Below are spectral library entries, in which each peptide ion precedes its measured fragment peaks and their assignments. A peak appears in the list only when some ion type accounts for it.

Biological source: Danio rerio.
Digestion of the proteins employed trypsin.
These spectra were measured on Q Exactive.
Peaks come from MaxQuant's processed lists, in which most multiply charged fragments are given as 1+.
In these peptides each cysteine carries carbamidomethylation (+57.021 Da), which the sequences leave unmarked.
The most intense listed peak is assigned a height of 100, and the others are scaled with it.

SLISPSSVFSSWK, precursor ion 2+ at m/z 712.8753
(120.081, 24%) imm F, (129.102, 15%) y1-H2O+, (130.086, 8%) y1-NH3+, (147.113, 16%) y1+, (157.097, 8%) SP-CO internal
(159.092, 20%) imm W, (173.128, 77%) a2+, (183.112, 4%) b2-H2O+, (185.092, 8%) SP internal, (201.123, 85%) b2+
(254.114, 4%) SPS-H2O internal, (272.124, 4%) SPS internal, (314.207, 17%) b3+, (333.191, 3%) y2+, (401.240, 7%) b4+
(420.223, 3%) y3+, (489.241, 4%) y4-H2O+, (507.256, 8%) y4+, (654.324, 16%) y5+, (753.392, 3%) y6+
(840.422, 10%) y7+, (927.461, 18%) y8+, (1024.508, 100%) y9+, (1093.526, 4%) y10-H2O+, (1111.541, 58%) y10+
(1224.628, 15%) y11+
Confidence in the match: 99%